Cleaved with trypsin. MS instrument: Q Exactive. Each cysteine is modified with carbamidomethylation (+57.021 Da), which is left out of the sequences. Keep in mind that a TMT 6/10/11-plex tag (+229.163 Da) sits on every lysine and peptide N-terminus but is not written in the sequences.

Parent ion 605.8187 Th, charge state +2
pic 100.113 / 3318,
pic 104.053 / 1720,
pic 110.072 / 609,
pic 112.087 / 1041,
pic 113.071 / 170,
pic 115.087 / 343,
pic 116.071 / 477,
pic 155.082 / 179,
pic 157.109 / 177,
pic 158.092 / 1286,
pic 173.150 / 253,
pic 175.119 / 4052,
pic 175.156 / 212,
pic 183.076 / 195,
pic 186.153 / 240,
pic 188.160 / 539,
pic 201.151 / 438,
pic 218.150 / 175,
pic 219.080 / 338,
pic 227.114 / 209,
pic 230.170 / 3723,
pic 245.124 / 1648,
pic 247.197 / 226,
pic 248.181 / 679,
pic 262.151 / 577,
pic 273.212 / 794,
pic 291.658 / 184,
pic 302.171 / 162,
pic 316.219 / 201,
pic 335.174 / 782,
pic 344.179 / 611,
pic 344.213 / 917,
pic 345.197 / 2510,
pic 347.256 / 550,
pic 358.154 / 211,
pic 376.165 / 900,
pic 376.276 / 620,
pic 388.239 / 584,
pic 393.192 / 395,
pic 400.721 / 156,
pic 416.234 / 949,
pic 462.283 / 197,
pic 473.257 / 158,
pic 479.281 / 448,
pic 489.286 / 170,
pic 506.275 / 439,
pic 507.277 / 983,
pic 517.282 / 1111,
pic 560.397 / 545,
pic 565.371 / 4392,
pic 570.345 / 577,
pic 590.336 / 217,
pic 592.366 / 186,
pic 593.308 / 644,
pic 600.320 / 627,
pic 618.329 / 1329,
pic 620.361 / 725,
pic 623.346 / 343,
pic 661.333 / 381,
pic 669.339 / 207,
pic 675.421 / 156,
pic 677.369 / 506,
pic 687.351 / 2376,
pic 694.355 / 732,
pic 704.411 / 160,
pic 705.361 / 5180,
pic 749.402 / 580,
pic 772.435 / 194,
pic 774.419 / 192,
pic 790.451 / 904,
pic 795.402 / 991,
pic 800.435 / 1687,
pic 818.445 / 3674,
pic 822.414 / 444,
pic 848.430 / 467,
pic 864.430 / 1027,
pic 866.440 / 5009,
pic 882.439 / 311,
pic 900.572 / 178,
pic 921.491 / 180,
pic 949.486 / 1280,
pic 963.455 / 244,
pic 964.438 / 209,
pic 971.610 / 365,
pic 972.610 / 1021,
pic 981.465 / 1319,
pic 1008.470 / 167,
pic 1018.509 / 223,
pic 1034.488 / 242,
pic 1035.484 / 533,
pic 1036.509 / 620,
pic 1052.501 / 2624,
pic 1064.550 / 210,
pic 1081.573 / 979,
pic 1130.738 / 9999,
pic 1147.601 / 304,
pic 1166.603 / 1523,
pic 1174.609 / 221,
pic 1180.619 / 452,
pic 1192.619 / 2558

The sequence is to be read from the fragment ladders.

The 2+ precursor ion, m/z 605.8187, has neutral mass 1209.623 Da.

Starting from water plus a proton (19.018), the y series reads from the C-terminus:
y1 175.119: +156.101 = R
y2 262.151: +87.032 = S
y3 393.192: +131.041 = M
y4 506.275: +113.083 = L/I
y5 593.308: +87.033 = S
y6 694.355: +101.047 = T
y7 795.402: +101.047 = T
y8 866.440: +71.038 = A
Delta mass, final y ion to intact peptide (MH+): 344.19 = D with the terminal +229.16

The b series goes from the N-terminus, and its starting value is a proton (1.007):
b1 345.197: +344.190 = D with the terminal +229.16
b2 416.234: +71.037 = A
b3 517.282: +101.048 = T
b4 618.329: +101.047 = T
b5 705.361: +87.032 = S
b6 818.445: +113.084 = L/I
b7 949.486: +131.041 = M
b8 1036.509: +87.023 = S
What is left from the last b ion to MH+ less water: 156.11 = R

Matched peptide: DATTSLMSR. Calculated mass: 1209.623 Da. These steps cannot tell L from I.

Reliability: 99%
Annotation: imm M = 104.053, imm R-NH3 = 112.087, y1-H2O = 157.109, y1-NH3 = 158.092, y1 = 175.119, int. MS = 219.080, tag ion = 230.170, y2-NH3 = 245.124, y2 = 262.151, int. TSL = 302.171, b1 = 345.197, y3-NH3 = 376.165, a2 = 388.239, y3 = 393.192, b2 = 416.234, a3 = 489.286, y4 = 506.275, b3 = 517.282, a4 = 590.336, y5 = 593.308, b4-H2O = 600.320, b4 = 618.329, a5 = 677.369, b5-H2O = 687.351, y6 = 694.355, b5 = 705.361, a6 = 790.451, y7 = 795.402, b6-H2O = 800.435, b6 = 818.445, y8-H2O = 848.430, y8 = 866.440, a7 = 921.491, b7 = 949.486, b8-H2O = 1018.509, b8 = 1036.509